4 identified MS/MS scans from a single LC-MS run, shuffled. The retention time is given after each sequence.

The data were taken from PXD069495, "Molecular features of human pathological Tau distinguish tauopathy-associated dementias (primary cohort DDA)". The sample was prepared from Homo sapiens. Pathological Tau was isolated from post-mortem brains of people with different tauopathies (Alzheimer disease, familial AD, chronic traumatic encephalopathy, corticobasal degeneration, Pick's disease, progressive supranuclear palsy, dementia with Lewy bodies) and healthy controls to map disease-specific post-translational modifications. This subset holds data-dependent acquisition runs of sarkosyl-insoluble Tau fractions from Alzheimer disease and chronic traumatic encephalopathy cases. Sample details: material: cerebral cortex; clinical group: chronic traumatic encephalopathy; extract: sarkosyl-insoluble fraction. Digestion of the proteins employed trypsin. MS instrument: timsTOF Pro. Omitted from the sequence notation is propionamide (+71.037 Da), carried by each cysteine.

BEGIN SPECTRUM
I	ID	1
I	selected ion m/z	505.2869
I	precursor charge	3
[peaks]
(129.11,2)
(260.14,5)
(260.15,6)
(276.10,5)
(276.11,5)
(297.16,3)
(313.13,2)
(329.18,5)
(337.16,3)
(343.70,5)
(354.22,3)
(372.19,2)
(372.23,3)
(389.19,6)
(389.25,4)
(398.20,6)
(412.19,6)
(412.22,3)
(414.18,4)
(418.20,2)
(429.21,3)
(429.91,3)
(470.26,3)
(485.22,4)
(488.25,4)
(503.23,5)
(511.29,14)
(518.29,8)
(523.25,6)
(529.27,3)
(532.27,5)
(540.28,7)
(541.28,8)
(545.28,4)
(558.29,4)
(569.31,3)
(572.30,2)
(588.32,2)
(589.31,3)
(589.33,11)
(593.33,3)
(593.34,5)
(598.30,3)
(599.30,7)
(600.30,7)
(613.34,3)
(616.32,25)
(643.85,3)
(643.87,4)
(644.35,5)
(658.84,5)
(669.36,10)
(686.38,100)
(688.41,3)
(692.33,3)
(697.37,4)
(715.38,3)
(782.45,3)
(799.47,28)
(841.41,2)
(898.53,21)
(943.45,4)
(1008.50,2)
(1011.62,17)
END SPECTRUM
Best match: AGVTCIVLPAENKK
Est. probability: 99%
Lower-ranked matches: none
Labelled peaks: 276.10 internal-TC, 329.18 b4, 343.70 y6++, 372.19 internal-ENK, 372.23 y3-NH3, 389.19 internal-TCI, 389.25 y3, 485.22 b5-H2O, 488.25 internal-VTCI, 503.23 b5, 518.29 y4, 540.28 internal-PAENK, 572.30 y5-NH3, 588.32 a6, 589.33 y5, 593.33 y10++, 598.30 b6-H2O, 616.32 b6, 643.85 y11++, 669.36 y6-NH3, 686.38 y6, 697.37 b7-H2O, 715.38 b7, 782.45 y7-NH3, 799.47 y7, 898.53 y8, 1011.62 y9
RT (min): 41.2

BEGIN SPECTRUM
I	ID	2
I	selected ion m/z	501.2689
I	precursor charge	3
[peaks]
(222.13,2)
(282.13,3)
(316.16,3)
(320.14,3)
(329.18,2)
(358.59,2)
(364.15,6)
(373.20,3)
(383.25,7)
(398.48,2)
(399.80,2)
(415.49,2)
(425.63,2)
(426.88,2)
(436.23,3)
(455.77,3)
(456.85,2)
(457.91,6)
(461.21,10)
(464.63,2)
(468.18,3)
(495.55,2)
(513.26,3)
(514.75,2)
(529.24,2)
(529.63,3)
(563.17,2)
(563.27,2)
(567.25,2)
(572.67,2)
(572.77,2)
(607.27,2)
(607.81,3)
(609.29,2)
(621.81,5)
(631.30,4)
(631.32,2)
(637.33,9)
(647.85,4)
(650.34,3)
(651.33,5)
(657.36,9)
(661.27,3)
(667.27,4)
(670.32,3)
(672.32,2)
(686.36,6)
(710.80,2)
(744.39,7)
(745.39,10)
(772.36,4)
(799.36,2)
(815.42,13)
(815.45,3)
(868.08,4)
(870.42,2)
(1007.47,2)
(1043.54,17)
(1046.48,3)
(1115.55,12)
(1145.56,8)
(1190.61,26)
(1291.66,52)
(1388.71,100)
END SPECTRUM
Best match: LPTFDLASHHHVK
Est. probability: 99%
Lower-ranked matches: none
Labelled peaks: 329.18 y5++, 383.25 y3, 513.26 y9-H2O++, 637.33 y11-H2O++, 657.36 y5, 686.36 y12-NH3++, 744.39 y6, 815.42 y7, 1043.54 y9, 1190.61 y10, 1291.66 y11, 1388.71 y12
RT (min): 31.6

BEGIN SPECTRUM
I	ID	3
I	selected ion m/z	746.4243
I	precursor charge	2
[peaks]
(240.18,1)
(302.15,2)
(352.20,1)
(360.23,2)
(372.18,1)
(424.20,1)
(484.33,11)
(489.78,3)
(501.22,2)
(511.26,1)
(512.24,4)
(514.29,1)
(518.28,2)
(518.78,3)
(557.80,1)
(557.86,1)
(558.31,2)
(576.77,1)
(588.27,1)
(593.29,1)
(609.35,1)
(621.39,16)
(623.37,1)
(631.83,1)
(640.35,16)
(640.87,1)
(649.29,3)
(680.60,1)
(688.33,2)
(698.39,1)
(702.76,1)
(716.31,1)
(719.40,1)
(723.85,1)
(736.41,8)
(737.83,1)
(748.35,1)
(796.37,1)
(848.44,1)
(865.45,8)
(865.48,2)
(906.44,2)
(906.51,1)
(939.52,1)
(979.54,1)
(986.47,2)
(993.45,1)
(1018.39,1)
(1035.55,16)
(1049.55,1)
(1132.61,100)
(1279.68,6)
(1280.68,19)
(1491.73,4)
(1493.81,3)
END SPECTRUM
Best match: VLFPGIEDHPVLR
Est. probability: 99%
Lower-ranked matches: none
Labelled peaks: 302.15 internal-FPG, 360.23 b3, 484.33 y4, 489.78 y8++, 512.24 internal-PGIED, 514.29 b5, 518.28 y9++, 518.78 y9++ isotope, 557.80 y10-H2O++, 621.39 y5, 631.83 y11-NH3++, 640.35 y11++, 649.29 internal-PGIEDH, 736.41 y6, 848.44 y7-NH3, 865.45 y7, 1035.55 y9, 1132.61 y10, 1279.68 y11
RT (min): 66.0

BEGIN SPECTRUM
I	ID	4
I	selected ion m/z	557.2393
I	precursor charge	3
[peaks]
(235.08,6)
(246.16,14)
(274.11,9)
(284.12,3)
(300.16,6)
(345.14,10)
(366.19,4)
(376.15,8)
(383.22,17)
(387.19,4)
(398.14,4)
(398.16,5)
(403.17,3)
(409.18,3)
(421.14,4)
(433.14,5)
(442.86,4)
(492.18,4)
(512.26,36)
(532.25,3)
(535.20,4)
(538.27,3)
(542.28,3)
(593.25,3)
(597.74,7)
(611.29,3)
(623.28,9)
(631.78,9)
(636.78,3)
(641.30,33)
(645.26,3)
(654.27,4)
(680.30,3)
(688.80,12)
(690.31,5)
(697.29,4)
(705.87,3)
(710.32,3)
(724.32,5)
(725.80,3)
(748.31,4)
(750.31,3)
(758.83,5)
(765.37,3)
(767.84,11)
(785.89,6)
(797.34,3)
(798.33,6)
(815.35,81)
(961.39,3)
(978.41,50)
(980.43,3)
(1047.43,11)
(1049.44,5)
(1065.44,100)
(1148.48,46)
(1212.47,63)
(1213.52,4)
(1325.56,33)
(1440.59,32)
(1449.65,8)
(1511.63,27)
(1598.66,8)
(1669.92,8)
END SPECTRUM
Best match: ASADLM(+15.99)SYCEEHAR
Est. probability: 99%
Lower-ranked matches: none
Labelled peaks: 235.08 internal-M(+15.99)S, 246.16 y2, 274.11 internal-SAD, 300.16 internal-ADL, 345.14 b4, 366.19 y3-NH3, 376.15 internal-DLM(+15.99), 383.22 y3, 387.19 internal-SADL, 398.14 internal-M(+15.99)SY, 433.14 internal-CEE, 512.26 y4, 597.74 y9-H2O++, 623.28 y5-H2O, 641.30 y5, 797.34 y6-H2O, 815.35 y6, 961.39 y7-NH3, 978.41 y7, 1047.43 y8-H2O, 1065.44 y8, 1148.48 y9-CH4SO, 1212.47 y9, 1325.56 y10, 1440.59 y11, 1511.63 y12, 1598.66 y13
RT (min): 25.9